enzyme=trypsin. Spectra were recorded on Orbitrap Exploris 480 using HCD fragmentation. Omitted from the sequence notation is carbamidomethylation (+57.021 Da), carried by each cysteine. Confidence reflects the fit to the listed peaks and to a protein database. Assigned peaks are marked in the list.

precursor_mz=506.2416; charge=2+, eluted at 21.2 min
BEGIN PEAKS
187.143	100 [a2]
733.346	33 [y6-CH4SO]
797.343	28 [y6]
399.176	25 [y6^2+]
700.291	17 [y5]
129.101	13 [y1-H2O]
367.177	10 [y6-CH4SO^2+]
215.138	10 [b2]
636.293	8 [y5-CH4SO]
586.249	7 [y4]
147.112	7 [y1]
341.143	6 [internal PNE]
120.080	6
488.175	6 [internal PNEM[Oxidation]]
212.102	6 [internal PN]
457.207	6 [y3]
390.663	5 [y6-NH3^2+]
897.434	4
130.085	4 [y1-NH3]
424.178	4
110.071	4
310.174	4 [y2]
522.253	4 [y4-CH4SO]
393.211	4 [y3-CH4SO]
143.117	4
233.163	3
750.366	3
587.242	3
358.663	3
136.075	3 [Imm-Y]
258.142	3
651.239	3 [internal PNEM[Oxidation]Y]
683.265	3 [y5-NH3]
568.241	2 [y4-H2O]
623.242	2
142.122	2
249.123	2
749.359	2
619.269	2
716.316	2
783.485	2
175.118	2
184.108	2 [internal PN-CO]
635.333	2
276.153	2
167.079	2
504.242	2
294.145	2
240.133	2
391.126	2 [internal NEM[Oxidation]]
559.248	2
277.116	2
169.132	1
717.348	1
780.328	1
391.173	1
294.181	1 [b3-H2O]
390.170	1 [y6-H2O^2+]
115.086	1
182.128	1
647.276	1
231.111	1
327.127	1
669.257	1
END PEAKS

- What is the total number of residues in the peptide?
  8 amino acid residues.

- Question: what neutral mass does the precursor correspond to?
  Result 1010.469 Da; calc: (m/z − 1.00728) × 2.

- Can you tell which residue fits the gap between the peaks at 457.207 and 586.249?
  Observed 129.042, residue mass 129.043, matched to glutamate (E).

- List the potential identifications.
  #1 TLPNEM[Oxidation]YK	very strong